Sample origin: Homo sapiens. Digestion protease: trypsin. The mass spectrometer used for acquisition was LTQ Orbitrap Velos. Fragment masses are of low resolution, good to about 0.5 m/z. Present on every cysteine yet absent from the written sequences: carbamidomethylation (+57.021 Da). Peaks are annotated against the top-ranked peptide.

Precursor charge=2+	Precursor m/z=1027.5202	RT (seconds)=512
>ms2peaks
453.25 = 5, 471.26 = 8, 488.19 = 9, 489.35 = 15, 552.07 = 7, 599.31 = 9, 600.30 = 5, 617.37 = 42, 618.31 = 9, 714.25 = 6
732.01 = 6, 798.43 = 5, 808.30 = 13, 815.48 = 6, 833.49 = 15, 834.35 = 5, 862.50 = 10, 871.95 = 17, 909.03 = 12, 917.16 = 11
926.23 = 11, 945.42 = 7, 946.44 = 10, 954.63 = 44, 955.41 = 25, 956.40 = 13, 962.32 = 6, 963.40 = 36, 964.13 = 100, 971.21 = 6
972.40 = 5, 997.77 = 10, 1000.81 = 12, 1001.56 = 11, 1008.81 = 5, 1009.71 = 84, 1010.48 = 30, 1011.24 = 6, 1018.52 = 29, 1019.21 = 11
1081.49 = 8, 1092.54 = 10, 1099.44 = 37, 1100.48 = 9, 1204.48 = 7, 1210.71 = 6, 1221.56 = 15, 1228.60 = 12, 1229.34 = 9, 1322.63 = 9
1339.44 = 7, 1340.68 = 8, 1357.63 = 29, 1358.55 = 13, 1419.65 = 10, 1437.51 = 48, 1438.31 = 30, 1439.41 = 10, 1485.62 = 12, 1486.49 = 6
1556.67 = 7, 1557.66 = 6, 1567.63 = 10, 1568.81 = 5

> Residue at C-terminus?
Residue: lysine (K).

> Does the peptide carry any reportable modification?
No modifications to list.

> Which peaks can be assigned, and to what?
488.19 y4 | 617.37 y5 +E | 833.49 y7 +TD | 962.32 y8 +E | 1099.44 y9 +H | 1228.60 y10 +E | 1357.63 y11 +E | 1485.62 y12 +K | 1556.67 y13 +A | 1092.54 b11 | 1221.56 b12 +E | 1322.63 b13 +T | 1437.51 b14 +D | 926.23 b17^2 +EKR | 954.63 b18^2 +G | 471.26 y4-17 | 599.31 y5-18 | 714.25 y6-18 | 815.48 y7-18 | 945.42 y8-17 | 1081.49 y9-18 | 1210.71 y10-18 | 1339.44 y11-18 | 1340.68 y11-17 | 862.50 y15-18^2 | 552.07 b7-17 | 808.30 b9-18 | 1204.48 b12-17 | 1419.65 b14-18 | 798.43 a9 | 1018.52 prec-18^2 | 618.31 y5 13C | 834.35 y7 13C | 1100.48 y9 13C | 1358.55 y11 13C | 1438.31 b14 13C | 1486.49 y12 13C | 1557.66 y13 13C

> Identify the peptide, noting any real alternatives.
  GGVVNAAKEEHETDEKRGK, 99%

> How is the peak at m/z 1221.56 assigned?
The ion b12 accounts for m/z 1221.56: the first 12 residues (GGVVNAAKEEHE), charge 1+.